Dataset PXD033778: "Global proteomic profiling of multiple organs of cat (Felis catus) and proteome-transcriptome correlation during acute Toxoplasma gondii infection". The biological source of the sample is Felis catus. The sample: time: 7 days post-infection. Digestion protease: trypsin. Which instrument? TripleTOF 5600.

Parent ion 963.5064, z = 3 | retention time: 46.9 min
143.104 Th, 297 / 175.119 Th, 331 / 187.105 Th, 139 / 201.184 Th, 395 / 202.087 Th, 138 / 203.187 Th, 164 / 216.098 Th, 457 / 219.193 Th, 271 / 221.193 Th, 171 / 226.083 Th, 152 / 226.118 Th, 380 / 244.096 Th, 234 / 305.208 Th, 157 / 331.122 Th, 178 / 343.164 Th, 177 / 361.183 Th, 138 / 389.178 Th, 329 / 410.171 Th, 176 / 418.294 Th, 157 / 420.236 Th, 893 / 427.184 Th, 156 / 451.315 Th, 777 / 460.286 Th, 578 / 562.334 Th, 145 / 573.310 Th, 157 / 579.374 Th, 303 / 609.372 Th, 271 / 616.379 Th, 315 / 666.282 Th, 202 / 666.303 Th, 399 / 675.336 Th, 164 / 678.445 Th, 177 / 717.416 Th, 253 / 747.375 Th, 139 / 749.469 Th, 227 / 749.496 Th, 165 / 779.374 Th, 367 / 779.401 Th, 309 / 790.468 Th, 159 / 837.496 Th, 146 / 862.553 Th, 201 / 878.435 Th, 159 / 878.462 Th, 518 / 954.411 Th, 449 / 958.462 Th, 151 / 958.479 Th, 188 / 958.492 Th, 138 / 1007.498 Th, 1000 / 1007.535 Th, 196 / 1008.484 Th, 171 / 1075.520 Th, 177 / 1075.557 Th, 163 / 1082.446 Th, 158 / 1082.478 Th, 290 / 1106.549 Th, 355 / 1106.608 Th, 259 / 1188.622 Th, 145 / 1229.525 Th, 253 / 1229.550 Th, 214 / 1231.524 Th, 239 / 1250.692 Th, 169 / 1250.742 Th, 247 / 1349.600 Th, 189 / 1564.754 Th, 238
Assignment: [iTRAQ8plex]-DMDLVEVNEAFAPQYLAVQK[iTRAQ8plex] (99%)
Calculated monoisotopic mass: 2887.5251 Da
Precursor error: -9.6 ppm
Explained intensity: 34%
Cleavages seen: 12 of 19
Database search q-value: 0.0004
Protein: Acetyl-CoA acyltransferase 2 (ACAA2, A0ABI7Y556)
Location: 313-332
Order taken from the database: M2-D3, N8-A12, P13-Y15
Ions assigned:
- int PQY, 389.178
- b1, 420.236
- y1, 451.315
- y2, 579.374
- b3, 666.303
- y3, 678.445
- y4, 749.469
- b4, 779.401
- y5, 862.553
- b5, 878.462
- b6, 1007.498
- b7, 1106.549
- y8, 1250.742